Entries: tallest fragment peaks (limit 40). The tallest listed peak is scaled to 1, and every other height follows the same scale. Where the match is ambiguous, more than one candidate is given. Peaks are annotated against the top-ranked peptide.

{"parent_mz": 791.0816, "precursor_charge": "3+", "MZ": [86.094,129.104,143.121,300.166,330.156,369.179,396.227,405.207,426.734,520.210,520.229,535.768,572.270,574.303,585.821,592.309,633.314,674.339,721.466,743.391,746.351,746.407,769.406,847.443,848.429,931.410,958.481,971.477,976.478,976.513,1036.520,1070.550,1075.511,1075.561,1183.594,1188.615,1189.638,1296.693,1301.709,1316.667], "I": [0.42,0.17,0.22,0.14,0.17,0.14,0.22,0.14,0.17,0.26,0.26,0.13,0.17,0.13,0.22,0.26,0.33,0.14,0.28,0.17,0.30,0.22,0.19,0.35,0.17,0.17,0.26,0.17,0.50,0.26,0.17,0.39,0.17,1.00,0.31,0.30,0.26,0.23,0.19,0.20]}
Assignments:
imm. L/I: 86.094
a2: 143.121
b4-H2O: 369.179
internal PGAGL: 396.227
y4: 520.229
b11²⁺: 535.768
y10-H2O²⁺: 585.821
b12²⁺: 592.309
y5: 633.314
y6: 746.407
y7: 847.443
y8-H2O: 958.481
y8: 976.478
b11: 1070.550
y9: 1075.561
b12: 1183.594
y10: 1188.615
b13: 1296.693
y11: 1301.709
Leading candidate: VAESC(cam)KPGAGLLLVETLLDEEK, 0.90
PTMs: carbamidomethylation on C5
Chemical formula: C103H175N25O36S
Precursor error: -5.2 ppm
Share of listed intensity explained: 59%
Backbone bonds with an ion: 8 of 21
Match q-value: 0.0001
Protein: Probable bifunctional dTTP/UTP pyrophosphatase/methyltransferase protein (ASMTL, O95671)
Organism: Homo sapiens
Neutral mass: 2370.223 Da
Stretches of unproven order: V1-L11, D19-K22

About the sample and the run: The specimen is from Homo sapiens. The sample: strain: induced pluripotent stem cell line 606A1, passage 46; material: cell lysate. enzyme=trypsin. Spectra from TripleTOF 5600.